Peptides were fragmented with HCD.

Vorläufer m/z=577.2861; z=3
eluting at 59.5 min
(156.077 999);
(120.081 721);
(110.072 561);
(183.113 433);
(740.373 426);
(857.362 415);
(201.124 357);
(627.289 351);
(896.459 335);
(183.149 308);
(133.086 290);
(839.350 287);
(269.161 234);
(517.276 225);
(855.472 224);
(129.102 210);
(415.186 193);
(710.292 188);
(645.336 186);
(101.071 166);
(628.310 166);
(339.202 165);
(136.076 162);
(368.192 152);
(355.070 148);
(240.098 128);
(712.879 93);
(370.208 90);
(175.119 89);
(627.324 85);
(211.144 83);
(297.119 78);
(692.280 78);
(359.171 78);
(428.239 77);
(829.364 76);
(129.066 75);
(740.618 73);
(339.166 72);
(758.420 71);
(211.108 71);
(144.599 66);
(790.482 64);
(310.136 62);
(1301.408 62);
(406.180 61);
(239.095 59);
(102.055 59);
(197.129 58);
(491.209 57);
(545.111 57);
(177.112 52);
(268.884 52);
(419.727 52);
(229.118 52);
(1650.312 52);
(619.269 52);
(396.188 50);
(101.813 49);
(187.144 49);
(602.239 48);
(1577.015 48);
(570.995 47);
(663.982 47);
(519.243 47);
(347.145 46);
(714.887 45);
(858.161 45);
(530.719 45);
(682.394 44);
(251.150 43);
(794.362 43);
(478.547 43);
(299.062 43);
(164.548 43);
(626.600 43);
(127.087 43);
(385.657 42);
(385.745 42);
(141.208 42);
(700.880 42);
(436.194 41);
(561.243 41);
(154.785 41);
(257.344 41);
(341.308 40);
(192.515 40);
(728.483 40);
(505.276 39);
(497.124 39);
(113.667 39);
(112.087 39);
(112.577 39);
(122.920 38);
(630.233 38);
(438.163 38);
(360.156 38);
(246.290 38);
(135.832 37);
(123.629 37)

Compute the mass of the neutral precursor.
Computed: 1728.836 Da. Method: (m/z − 1.00728) × 3.

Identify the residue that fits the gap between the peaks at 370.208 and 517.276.
A residue mass of 147.068, that of phenylalanine (F), matches the observed gap of 147.068.

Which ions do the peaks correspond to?
156.08 [y1 +H] | 269.16 [y2 +L] | 370.21 [y3 +T] | 517.28 [y4 +F] | 645.34 [y5 +Q] | 758.42 [y6 +L] | 855.47 [y7 +P] | 428.24 [y7^2+] | 229.12 [b2 +EV] | 251.15 [y2-H2O] | 627.32 [y5-H2O] | 628.31 [y5-NH3] | 419.73 [y7-NH3^2+] | 211.11 [b2-H2O] | 339.17 [b3-H2O] | 710.29 [b6-H2O] | 857.36 [b7-H2O] | 102.06 [a1] | 201.12 [a2] | 183.15 [internal PL-CO] | 211.14 [internal PL] | 339.20 [internal PLQ] | 101.07 [imm. Q] | 110.07 [imm. H] | 120.08 [imm. F]

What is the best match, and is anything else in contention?
EVQM[Oxidation]HSFPLQFTLH
Confidence: very high
Next best: none

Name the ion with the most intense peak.
m/z 156.077 is assigned as y1, that is, the last residue (H), charge 1+.

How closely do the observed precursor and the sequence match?
theoretical_mz=577.2837; error=+4.1 ppm.

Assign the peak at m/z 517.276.
Peak m/z 517.276 -> y4: the last 4 residues (FTLH), charge 1+.